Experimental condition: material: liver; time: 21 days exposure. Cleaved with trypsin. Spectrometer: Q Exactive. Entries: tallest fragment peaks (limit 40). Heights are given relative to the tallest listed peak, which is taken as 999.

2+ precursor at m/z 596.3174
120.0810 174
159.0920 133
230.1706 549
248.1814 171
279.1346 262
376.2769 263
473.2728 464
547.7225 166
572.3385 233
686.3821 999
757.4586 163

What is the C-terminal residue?
Y = tyrosine.

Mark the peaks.
686.3821 [b4]; 230.1706 [intact tag]; 473.2728 [b2]; 279.1346 [y2]; 572.3385 [b3]; 159.0920 [imm(W)]

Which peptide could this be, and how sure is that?
[TMT6plex]-WGVNVQPY, firm, 98%

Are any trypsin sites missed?
Count: 0.

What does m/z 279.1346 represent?
m/z 279.1346 is assigned as y2, that is, the last 2 residues (PY), charge 1+.

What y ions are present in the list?
y2.